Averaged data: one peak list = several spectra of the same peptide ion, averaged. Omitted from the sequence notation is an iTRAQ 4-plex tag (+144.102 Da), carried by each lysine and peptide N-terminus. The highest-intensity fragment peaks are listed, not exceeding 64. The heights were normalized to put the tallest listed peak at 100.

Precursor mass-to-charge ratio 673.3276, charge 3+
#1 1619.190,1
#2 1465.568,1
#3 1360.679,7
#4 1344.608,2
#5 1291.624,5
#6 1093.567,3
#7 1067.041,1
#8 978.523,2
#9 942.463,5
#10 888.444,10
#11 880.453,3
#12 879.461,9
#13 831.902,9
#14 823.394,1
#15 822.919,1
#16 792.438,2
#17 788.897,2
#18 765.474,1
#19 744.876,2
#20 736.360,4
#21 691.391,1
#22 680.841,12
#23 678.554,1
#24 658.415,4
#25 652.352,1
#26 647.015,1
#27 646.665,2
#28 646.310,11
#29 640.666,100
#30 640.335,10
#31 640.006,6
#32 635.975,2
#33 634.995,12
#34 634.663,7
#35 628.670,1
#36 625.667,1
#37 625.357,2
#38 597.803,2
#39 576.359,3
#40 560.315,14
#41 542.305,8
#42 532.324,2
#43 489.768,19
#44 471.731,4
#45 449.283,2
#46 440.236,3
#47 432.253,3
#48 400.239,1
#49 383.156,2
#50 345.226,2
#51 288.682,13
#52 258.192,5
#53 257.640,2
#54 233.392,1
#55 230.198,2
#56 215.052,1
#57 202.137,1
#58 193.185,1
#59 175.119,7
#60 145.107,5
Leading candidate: LSSQPS(+79.97)TDVSTDKER
Assignment confidence: fairly high
Lower-ranked matches: LSSQPST(+79.97)DVSTDKER, very low
Chemical formula: C74[13C]6H137N22[15N]2O34P | Theoretical neutral mass: 2016.9609 Da | Share of listed intensity explained: 72% | Cleavages seen: 12 of 14 | Protein match: Biorientation of chromosomes in cell division protein 1-like 1 (Bod1l, E9Q6J5) | Position in protein: 235-249 | Species: Mus musculus
Annotated peaks (best match): intact tag = 145.11, y1 = 175.12, a1 = 230.20, b1 = 258.19, y3 2+ = 288.68, b2 = 345.23, b3 = 432.25, y6 2+ = 440.24, y7 2+ = 489.77, a4 = 532.32, b4-H2O = 542.31, b4 = 560.32, y3 = 576.36, y9 2+ = 597.80, b5-NH3 = 640.34, p-H3PO4 3+ = 640.67, y11-H3PO4 2+ = 680.84, y4 = 691.39, y12-H3PO4 2+ = 744.88, y5 = 792.44, y14-H3PO4 2+ = 831.90, y6 = 879.46, y6 isotope = 880.45, b8-H3PO4 = 942.46, y7 = 978.52, y8 = 1093.57, b12-H3PO4 = 1344.61, y11-H3PO4 = 1360.68

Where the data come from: Species sampled: Mus musculus. Note that fragmentation was by HCD.